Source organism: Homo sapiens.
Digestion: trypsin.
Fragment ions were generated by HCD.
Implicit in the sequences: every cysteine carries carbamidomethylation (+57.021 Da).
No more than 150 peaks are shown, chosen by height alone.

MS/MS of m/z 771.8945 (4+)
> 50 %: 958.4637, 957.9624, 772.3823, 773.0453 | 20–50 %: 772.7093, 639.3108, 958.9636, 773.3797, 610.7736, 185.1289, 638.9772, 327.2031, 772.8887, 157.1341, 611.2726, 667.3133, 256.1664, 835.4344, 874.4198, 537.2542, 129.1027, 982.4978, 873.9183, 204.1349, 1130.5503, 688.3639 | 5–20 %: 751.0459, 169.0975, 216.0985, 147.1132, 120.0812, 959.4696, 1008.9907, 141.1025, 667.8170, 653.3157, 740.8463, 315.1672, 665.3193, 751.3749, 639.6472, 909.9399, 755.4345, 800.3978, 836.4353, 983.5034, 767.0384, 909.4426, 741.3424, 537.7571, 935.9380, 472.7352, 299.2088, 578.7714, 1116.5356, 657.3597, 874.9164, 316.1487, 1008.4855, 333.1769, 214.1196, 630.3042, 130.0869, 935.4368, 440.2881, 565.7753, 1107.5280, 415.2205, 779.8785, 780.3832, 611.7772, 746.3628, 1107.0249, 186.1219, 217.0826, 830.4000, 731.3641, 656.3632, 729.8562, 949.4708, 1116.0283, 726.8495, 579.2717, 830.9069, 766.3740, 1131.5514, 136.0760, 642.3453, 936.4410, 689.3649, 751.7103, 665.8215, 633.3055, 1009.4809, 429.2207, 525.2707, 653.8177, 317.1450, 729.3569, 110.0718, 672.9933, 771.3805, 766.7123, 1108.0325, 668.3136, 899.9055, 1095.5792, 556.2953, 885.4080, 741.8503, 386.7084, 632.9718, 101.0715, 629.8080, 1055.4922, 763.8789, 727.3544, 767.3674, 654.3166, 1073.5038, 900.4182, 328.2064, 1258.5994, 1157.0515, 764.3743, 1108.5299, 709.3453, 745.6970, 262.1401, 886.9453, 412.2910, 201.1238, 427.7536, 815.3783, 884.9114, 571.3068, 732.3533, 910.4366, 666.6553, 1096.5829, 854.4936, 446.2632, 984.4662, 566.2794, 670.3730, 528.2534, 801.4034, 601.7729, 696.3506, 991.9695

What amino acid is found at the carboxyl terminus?
Lysine, i.e. K.

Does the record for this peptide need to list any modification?
None.

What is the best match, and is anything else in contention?
LAAAISEVVSQTPASTTQAGAPPRDTSQSDK
ID confidence: very strong, 99%
Other candidates: n/a

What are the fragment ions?
Imm-Q = 101.0715, y1-H2O+ = 129.1027, y1-NH3+ = 130.0869, y1+ = 147.1132, a2+ = 157.1341, b2+ = 185.1289, internal AAA = 214.1196, b3+ = 256.1664, y2+ = 262.1401, a4+ = 299.2088, internal VSQ = 315.1672, internal SEV = 316.1487, internal SQT = 317.1450, b4+ = 327.2031, b4+ isotope = 328.2064, a5+ = 412.2910, internal SEVV = 415.2205, b5+ = 440.2881, y10++ = 565.7753, y10++ isotope = 566.2794, y12++ = 629.8080, y19+++ = 638.9772, y19+++ isotope = 639.3108, y19+++ 2nd isotope = 639.6472, b7+ = 656.3632, y6+ = 665.3193, y14++ = 729.3569, y14++ isotope = 729.8562, b8+ = 755.4345, y15++ = 779.8785, y15++ isotope = 780.3832, y16++ = 830.4000, y16++ isotope = 830.9069, b9+ = 854.4936, y17++ = 873.9183, y17++ isotope = 874.4198, y17++ 2nd isotope = 874.9164, y18++ = 909.4426, y18++ isotope = 909.9399, y18++ 2nd isotope = 910.4366, y19++ = 957.9624, y19++ isotope = 958.4637, y19++ 2nd isotope = 958.9636, y19++ 3rd isotope = 959.4696, y20++ = 1008.4855, y20++ isotope = 1008.9907, y22-H2O++ = 1107.0249, y22-H2O++ isotope = 1107.5280, y22-H2O++ 2nd isotope = 1108.0325, y22-H2O++ 3rd isotope = 1108.5299, y22++ = 1116.0283, y22++ isotope = 1116.5356, y10+ = 1130.5503, y10+ isotope = 1131.5514, y23-NH3++ = 1157.0515, y12+ = 1258.5994

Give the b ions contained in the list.
b2, b3, b4, b5, b7, b8 and b9.

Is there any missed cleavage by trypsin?
It contains 1, located after R24.